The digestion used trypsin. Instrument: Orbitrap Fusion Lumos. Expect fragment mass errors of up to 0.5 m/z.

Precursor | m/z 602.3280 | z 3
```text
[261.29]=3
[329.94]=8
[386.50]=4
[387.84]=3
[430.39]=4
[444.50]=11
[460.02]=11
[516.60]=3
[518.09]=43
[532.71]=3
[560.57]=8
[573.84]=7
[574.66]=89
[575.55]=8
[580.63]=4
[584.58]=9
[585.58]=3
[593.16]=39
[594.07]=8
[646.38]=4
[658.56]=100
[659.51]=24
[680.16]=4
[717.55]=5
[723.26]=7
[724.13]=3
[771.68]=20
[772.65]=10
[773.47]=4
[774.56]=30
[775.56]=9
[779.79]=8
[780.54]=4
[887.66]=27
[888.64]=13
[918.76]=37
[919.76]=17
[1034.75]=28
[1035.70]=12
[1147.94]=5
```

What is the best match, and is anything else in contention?
1. WAM(ox)LGAAGIFIPEALTK (very high, 99%)

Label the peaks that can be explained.
329.94 y6++, 386.50 y7++, 387.84 b8++, 444.50 b9++, 460.02 y8++, 516.60 y9++, 518.09 b10++, 574.66 b11++, 580.63 y11++, 646.38 b6+, 658.56 y6+, 659.51 y6+ M+1, 717.55 b7+, 723.26 b14++, 771.68 y7+, 772.65 y7+ M+1, 774.56 b8+, 775.56 b8+ M+1, 779.79 b15++, 887.66 b9+, 888.64 b9+ M+1, 918.76 y8+, 919.76 y8+ M+1, 1034.75 b10+, 1035.70 b10+ M+1, 1147.94 b11+